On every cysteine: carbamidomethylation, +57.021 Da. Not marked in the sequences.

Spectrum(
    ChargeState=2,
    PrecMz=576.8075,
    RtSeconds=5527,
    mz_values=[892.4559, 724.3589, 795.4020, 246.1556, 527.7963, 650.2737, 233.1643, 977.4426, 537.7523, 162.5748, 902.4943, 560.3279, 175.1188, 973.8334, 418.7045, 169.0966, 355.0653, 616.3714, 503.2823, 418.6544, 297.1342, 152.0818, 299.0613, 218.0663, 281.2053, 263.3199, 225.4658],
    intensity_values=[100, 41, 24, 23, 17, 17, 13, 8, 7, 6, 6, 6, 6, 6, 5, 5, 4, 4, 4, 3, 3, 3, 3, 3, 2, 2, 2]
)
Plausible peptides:
  LFPASYLDAR | 0.98
PTMs: none
Elemental formula: C54H81N13O15
Theoretical neutral mass: 1151.5975 Da
Mass error: +2.5 ppm
Matched intensity: 65%
Backbone bonds with an ion: 5 of 9
Protein match: BTB/POZ domain-containing protein KCTD16-like (LOC113114301, A0A6P6QUA2)
Residues: 143-152
Precursor neutral mass: 1151.600 Da
Order taken from the database: L1-F2, S5-D8
Annotated peaks: {"int PA": 169.0966, "y1+": 175.1188, "a2+": 233.1643, "y2+": 246.1556, "y6+": 724.3589, "y7+": 795.4020, "y8+": 892.4559}

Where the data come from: Organism(s): Carassius carassius. Recorded for this sample: material: brain; extract: phosphopeptides (TiO2 enrichment). Protease used: trypsin. Data acquired on Q Exactive.